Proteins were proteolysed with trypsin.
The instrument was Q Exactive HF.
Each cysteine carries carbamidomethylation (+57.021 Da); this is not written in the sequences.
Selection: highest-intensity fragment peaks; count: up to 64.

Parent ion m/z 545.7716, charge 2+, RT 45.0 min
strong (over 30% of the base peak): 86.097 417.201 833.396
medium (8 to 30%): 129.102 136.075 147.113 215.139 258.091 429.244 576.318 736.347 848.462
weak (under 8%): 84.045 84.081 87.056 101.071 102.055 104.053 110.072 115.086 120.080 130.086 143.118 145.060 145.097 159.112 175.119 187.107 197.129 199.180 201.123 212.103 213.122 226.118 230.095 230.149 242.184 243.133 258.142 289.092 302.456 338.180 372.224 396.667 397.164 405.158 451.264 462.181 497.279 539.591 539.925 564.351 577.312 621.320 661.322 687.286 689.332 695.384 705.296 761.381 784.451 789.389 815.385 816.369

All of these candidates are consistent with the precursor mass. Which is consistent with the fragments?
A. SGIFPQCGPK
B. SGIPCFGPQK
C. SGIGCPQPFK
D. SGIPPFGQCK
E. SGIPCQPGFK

Choice B, SGIPCFGPQK.

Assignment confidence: 99%
Peak annotations:
mz,ion
86.097,Imm-L/I
417.201,y7²⁺
833.396,y7
129.102,y1-H2O
147.113,y1
576.318,y5
736.347,y6
429.244,y4
258.091,PC internal
84.081,Imm-K-NH3
258.142,b3
130.086,y1-NH3
372.224,y3
462.181,PCFG internal
120.080,Imm-F
84.045,Imm-Q-NH3
230.095,PC-CO internal
687.286,PCFGPQ internal
226.118,PQ internal
145.060,b2
230.149,a3
101.071,Imm-Q
405.158,PCF internal
816.369,b8